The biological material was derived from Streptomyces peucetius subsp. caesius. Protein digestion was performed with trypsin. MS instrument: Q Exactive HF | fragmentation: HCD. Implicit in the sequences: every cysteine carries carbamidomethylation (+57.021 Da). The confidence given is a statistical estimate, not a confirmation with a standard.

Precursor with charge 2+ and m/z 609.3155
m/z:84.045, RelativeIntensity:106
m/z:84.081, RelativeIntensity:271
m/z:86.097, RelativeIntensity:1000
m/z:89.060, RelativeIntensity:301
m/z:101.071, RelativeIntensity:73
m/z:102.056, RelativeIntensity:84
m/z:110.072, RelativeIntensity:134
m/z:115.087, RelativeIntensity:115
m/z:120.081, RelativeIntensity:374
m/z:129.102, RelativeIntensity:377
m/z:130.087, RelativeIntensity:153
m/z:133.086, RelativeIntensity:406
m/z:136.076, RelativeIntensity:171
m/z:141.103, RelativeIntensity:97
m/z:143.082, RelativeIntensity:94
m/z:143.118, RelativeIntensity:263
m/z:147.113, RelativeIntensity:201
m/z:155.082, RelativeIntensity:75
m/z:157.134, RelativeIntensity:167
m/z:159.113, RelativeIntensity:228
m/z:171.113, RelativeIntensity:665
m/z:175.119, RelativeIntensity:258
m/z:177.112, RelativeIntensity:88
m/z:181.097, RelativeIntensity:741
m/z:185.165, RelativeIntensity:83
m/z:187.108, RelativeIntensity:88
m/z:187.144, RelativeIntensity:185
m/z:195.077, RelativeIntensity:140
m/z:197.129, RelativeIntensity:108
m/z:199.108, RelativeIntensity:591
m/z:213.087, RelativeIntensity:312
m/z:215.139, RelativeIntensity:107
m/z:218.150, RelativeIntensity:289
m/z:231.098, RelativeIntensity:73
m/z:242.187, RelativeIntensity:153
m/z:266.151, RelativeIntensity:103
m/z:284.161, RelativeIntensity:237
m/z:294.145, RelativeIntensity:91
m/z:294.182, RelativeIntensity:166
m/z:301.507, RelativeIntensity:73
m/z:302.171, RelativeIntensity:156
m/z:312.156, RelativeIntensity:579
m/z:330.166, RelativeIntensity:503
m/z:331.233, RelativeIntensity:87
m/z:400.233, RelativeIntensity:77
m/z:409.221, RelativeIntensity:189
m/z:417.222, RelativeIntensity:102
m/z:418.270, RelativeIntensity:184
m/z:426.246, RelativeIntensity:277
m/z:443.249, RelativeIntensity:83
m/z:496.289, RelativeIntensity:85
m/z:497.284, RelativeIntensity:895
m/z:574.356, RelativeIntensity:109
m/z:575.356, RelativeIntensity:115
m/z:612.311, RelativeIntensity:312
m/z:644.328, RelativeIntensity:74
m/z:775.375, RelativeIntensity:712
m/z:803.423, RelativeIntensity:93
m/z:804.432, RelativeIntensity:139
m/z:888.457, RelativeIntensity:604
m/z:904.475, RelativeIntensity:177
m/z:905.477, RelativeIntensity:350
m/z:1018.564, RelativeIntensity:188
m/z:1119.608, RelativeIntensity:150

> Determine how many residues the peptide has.
11 residues long.

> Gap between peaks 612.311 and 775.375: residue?
The two peaks differ by 163.064; this matches tyrosine (Y), residue mass 163.063.

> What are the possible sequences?
(ac)-TSVLYDAPGPR
Chance of being right: 99%

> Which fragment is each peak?
175.119 -> y1, 426.246 -> y4, 497.284 -> y5, 612.311 -> y6, 775.375 -> y7, 888.457 -> y8, 231.098 -> b2, 330.166 -> b3, 443.249 -> b4, 409.221 -> y4-NH3, 213.087 -> b2-H2O, 312.156 -> b3-H2O, 302.171 -> a3, 86.097 -> imm L/I, 136.076 -> imm Y

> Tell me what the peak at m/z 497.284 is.
The peak at m/z 497.284 belongs to y5, i.e. the last 5 residues (APGPR), charge 1+.

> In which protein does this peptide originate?
Amino acid ABC transporter permease (OGH68_27315, A0ABY6ICS2), residues 2 to 12.

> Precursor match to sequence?
The error is +6.3 ppm relative to the theoretical m/z of 609.3117.

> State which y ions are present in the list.
y1, y4, y5, y6, y7 and y8.